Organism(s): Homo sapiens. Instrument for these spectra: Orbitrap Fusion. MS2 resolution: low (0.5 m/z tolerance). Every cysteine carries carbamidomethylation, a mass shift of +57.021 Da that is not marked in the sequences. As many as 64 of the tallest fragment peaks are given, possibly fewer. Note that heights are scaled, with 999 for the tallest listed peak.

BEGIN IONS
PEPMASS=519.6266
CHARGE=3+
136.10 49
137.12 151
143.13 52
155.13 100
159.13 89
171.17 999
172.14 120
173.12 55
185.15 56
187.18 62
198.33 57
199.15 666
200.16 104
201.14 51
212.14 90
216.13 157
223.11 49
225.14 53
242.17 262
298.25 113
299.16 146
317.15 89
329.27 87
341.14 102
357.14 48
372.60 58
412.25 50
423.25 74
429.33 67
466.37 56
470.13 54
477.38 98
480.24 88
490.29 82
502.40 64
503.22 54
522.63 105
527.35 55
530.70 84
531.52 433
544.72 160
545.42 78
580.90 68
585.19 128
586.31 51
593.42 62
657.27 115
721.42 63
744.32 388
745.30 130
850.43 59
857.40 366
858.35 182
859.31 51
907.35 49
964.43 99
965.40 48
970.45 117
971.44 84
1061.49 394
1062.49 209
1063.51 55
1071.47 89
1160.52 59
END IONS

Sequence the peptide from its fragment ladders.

The precursor m/z of 519.6266 at charge 3+ translates to a neutral mass of 1555.858 Da.

For the y series, read from the C-terminus and start from water plus a proton (19.018):
y ion 155.13: +136.11 = residues not identified by this step
y ion 477.38: +322.25 = residues not identified by this step
y ion 721.42: +244.04 = possibly D + E, or F + P, or L/I + M, or M(+15.99) + P
y ion 850.43: +129.01 = E
y ion 964.43: +114.00 = N
y ion 1061.49: +97.06 = P
y ion 1160.52: +99.03 = V
From: last y ion; to: whole peptide (MH+); difference: 396.35 = residues not identified by this step

b ions, from the N-terminus, starting at a proton (1.007):
b2 199.15: +198.14 = possibly P + T, or V + V
b3 298.25: +99.10 = V
b ion 593.42: +295.17 = residues not identified by this step

From b 298.25, y 1160.52 and the neutral mass: 99.10 = V

Together the steps give [198.14]VVVPNE[244.04][322.25][136.11], with each open stretch written as its mass.

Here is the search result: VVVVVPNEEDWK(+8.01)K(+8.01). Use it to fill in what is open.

Gap 198.14 -> VV (198.137)
Gap 244.04 -> ED (244.070)
Gap 322.25 -> WK(+8.01) (322.188)
Gap 136.11 -> K(+8.01) (136.109)
Total: 1555.858 Da calculated, 1555.858 Da from the precursor.

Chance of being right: 0.99
Peak annotations:
  137.12 y1-H2O
  155.13 y1
  159.13 imm. W
  171.17 a2
  199.15 b2
  298.25 b3
  477.38 y3
  531.52 y8²⁺
  580.90 y9²⁺
  593.42 b6
  721.42 y5
  850.43 y6
  964.43 y7
  1061.49 y8
  1062.49 y8 isotope
  1160.52 y9